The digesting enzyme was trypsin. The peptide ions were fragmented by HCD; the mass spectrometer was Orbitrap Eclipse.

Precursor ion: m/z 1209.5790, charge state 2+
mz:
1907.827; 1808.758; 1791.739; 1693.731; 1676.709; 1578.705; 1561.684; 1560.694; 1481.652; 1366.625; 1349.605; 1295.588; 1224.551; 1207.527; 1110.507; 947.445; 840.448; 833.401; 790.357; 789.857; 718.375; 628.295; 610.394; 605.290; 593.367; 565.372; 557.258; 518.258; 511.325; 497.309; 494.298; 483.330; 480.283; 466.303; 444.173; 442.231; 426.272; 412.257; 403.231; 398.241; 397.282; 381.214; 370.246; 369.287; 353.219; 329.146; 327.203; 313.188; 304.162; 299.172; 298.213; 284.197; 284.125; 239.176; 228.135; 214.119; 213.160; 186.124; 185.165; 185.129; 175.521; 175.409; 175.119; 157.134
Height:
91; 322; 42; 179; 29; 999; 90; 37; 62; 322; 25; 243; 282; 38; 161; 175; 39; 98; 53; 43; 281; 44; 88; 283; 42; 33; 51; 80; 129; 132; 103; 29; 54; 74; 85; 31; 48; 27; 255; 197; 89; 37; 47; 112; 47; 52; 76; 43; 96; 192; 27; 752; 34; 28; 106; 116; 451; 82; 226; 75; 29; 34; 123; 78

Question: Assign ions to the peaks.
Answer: y1 (175.119) | y2 (304.162) | y3 (403.231) | y4 (518.258) | y5 (605.290) | y6 (718.375) | y7 (833.401) | y8 (947.445) | y9 (1110.507) | y10 (1224.551) | y11 (1295.588) | y12 (1366.625) | y13 (1481.652) | y14 (1578.705) | y14^2 (789.857) | y15 (1693.731) | y16 (1808.758) | y17 (1907.827) | b2 (213.160) | b3 (284.197) | b4 (397.282) | b5 (511.325) | b6 (610.394) | b8 (840.448) | y10-17 (1207.527) | y12-17 (1349.605) | y14-18 (1560.694) | y14-17 (1561.684) | y15-17 (1676.709) | y16-17 (1791.739) | b5-17 (494.298) | b6-17 (593.367) | a2 (185.165) | a4 (369.287) | a5 (483.330) | int(IA-28) (157.134) | int(IA) (185.129) | int(NV-28) (186.124) | int(NV) (214.119) | int(IN) (228.135) | int(PDA) (284.125) | int(IAI) (298.213) | int(AIN) (299.172) | int(INV) (327.203) | int(NVD) (329.146) | int(AINV) (398.241) | int(IAIN) (412.257) | int(INVD) (442.231) | int(NVDD) (444.173) | y14^2+i (790.357)

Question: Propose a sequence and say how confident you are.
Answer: VIAINVDDPDAANYNDISDVER (99%)

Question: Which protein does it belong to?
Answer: inorganic diphosphatase (I79_006047, G3H6S8), residues 138 to 159; it is shared, with other genes numbering 1.

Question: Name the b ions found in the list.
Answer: b2, b3, b4, b5, b6 and b8.

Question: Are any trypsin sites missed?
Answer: No, none.

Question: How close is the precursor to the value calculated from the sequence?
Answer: Since the calculated m/z is 1209.5746, the error works out to +3.6 ppm.